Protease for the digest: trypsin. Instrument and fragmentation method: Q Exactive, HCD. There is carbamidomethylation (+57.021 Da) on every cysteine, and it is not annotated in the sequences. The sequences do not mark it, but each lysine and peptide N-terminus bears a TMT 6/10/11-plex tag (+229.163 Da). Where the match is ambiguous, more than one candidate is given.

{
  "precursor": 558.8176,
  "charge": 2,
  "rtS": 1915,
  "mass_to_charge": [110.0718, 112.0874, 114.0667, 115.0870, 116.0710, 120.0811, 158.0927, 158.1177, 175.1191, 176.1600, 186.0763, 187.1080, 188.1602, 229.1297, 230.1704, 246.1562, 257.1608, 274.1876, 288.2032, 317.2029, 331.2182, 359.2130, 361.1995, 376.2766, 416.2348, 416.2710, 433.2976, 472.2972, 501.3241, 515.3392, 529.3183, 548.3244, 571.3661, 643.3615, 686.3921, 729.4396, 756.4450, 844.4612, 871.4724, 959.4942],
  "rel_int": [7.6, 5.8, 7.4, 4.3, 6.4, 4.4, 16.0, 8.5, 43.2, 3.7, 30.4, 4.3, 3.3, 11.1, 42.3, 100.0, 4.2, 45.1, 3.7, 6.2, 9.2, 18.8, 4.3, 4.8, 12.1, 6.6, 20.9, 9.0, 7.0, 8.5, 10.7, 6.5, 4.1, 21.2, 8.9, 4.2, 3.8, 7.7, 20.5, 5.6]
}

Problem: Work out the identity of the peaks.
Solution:
m/z 112.09: Imm-R-NH3
m/z 158.09: y1-NH3
m/z 175.12: y1
m/z 229.13: y2-NH3
m/z 230.17: whole tag
m/z 246.16: y2
m/z 331.22: a1
m/z 359.21: b1
m/z 416.23: b2
m/z 501.32: a3
m/z 529.32: b3
m/z 643.36: b4
m/z 756.45: b5
m/z 871.47: b6

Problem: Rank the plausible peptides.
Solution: EGINIDAR
ID confidence: very strong
Other contenders: none in contention

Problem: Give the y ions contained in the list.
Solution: y1 and y2.

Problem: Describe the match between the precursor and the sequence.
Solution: The calculated m/z is 558.8142, so the error is +6.1 ppm.

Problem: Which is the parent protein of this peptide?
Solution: 2-5A-dependent ribonuclease (Rnasel, Q05921), residues 262 to 269.

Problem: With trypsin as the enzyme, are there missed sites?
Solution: There are none.